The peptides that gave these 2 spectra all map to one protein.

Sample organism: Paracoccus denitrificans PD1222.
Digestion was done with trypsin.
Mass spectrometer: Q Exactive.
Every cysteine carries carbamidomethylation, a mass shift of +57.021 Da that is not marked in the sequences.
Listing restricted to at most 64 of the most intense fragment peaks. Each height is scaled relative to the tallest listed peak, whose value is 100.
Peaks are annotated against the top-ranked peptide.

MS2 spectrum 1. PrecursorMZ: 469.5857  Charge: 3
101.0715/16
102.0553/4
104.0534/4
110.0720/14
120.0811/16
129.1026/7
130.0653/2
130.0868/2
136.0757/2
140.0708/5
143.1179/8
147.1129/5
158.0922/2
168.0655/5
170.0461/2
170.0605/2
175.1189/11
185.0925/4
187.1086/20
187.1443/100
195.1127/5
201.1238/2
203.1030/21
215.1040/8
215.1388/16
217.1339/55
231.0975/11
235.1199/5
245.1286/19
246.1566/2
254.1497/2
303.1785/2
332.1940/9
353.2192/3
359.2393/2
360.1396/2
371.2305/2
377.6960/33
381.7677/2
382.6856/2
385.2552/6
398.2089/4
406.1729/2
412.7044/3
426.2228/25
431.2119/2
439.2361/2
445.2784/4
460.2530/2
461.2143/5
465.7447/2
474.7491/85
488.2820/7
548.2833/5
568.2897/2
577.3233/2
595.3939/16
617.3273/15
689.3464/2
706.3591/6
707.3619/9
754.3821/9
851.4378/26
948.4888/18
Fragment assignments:
175.1189 y1 +R
246.1566 y2 +A
359.2393 y3 +I
488.2820 y4 +E
617.3273 y5 +E
754.3821 y6 +H
377.6960 y6++
851.4378 y7 +P
426.2228 y7++
948.4888 y8 +P
474.7491 y8++
548.2833 y9++ +F
398.2089 y10+++ +P
215.1388 b2 +TL
158.0922 y1-NH3
465.7447 y8-H2O++
187.1443 a2
195.1127 int. PP
217.1339 int. PF-CO
235.1199 int. PH
245.1286 int. PF
439.2361 int. PFPP
461.2143 int. PPHE
102.0553 immonium E
110.0720 immonium H
120.0811 immonium F
Assignment: TLPFPPHEEIAR
Assignment confidence: 99%
Could also be: -

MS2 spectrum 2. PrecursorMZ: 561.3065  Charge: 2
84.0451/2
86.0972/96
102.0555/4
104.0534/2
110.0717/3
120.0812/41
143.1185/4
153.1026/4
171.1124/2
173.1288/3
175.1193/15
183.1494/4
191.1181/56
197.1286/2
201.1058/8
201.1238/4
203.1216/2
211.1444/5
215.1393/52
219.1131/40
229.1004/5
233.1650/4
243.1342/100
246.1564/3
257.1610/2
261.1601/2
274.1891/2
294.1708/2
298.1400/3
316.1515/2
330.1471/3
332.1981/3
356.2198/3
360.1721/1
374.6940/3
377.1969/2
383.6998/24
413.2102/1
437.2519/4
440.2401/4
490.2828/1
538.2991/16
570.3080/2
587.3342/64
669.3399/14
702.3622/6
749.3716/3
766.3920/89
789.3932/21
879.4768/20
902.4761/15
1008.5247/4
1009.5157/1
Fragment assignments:
175.1193 y1 +R
274.1891 y2 +V
437.2519 y3 +Y
538.2991 y4 +T
669.3399 y5 +M
766.3920 y6 +P
383.6998 y6++
879.4768 y7 +L
440.2401 y7++
1008.5247 y8 +E
243.1342 b2 +LE
356.2198 b3 +L
257.1610 y2-NH3
749.3716 y6-NH3
374.6940 y6-H2O++
215.1393 a2
183.1494 int. LP-CO
201.1058 int. PM-CO
211.1444 int. LP
229.1004 int. PM
330.1471 int. PMT
84.0451 immonium E-H2O
86.0972 immonium L/I
102.0555 immonium E
104.0534 immonium M
Assignment: LELPMTYVR
Assignment confidence: 99%
Could also be: -

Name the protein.
Orotate phosphoribosyltransferase (pyrE, A1BAI8).

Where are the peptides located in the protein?
TLPFPPHEEIAR (2-13), LELPMTYVR (98-106).

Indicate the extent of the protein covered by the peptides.
21 of the 223 residues, or 9%.